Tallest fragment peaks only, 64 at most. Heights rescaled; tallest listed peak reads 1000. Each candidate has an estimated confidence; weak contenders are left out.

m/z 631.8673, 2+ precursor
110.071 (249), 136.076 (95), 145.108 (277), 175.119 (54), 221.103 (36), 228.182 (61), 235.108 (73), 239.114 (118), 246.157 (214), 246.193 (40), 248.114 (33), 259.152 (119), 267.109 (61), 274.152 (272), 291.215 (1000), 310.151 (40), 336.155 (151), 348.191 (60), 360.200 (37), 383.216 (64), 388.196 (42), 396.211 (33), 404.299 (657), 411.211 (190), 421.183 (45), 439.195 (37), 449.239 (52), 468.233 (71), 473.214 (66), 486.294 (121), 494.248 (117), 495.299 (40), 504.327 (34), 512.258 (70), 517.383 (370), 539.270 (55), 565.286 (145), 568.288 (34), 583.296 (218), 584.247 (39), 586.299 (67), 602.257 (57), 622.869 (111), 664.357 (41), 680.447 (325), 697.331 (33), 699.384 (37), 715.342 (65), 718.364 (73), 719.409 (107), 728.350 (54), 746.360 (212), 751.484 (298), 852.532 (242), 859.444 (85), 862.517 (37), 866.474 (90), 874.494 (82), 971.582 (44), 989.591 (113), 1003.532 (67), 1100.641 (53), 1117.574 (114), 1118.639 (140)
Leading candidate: [iTRAQ4plex]-EHTAYLIK[iTRAQ4plex]
Est. probability: 99%
Modifications: an iTRAQ 4-plex tag on the N-terminus and an iTRAQ 4-plex tag on K8 | Elemental formula: C53[13C]6H95N13[15N]2O15 | Precursor error: -5.8 ppm | Explained intensity: 78% | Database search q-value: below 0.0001 | Protein's organism: Mus musculus | Order taken from the database: none
Explained peaks:
* 291.215 = y1+
* 404.299 = y2+
* 517.383 = y3+
* 680.447 = y4+
* 751.484 = y5+
* 145.108 = whole tag
* 274.152 = b1+
* 110.071 = Imm-H
* 852.532 = y6+
* 583.296 = b4+
* 246.157 = a1+
* 746.360 = b5+
* 411.211 = b2+
* 336.155 = internal TAY
* 565.286 = b4-H2O+
* 486.294 = y7-H2O++
* 239.114 = internal HT
* 494.248 = b3-H2O+
* 989.591 = y7+
* 622.869 = p-H2O++
* 136.076 = Imm-Y
* 859.444 = b6+
* 718.364 = a5+
* 235.108 = internal AY
* 512.258 = b3+
* 473.214 = internal HTAY
* 383.216 = a2+
* 348.191 = internal AYL
* 728.350 = b5-H2O+
* 449.239 = internal TAYL
* 971.582 = y7-H2O+
* 495.299 = y7++
* 310.151 = internal HTA
* 221.103 = internal HT-H2O

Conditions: Sample origin: Mus musculus. Conditions of this sample: material: sperm; itraq mix: Cmtm4 knockout and wild type. Digestion of the proteins employed trypsin. The peptides were measured on Q Exactive.